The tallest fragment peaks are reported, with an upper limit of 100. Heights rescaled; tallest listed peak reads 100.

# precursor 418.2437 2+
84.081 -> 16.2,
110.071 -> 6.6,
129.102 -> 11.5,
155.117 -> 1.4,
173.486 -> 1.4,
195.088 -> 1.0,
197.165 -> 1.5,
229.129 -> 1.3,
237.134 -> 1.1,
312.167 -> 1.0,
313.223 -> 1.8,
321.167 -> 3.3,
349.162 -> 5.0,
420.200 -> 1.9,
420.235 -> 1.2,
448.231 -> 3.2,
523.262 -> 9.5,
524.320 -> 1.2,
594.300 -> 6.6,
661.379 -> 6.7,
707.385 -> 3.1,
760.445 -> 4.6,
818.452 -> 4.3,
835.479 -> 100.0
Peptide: KLAPGGHVG - firm
Mods: none
Formula: C37H62N12O10
Calculated monoisotopic mass: 834.4712 Da
Matched intensity: 85%
Bonds covered: 6 of 8
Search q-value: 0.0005
Protein: Large ribosomal subunit protein uL4 (RPL4, P36578)
Location: 239-247
Protein's organism: Homo sapiens
Neutral mass: 834.473 Da
Order not fixed by the main ion series: P4-G6
Peak annotations: 312.17 y3+, 523.26 y6+, 594.30 y7+, 707.39 y8+, 313.22 b3+, 524.32 b6+, 661.38 b7+, 760.45 b8+, 835.48 precursor+, 349.16 int PGGH, 448.23 int PGGHV, 84.08 immonium K-NH3, 110.07 immonium H

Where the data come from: Organism of origin: Homo sapiens. The peptides went into the measurement without being digested by a protease. Which instrument? Orbitrap Fusion.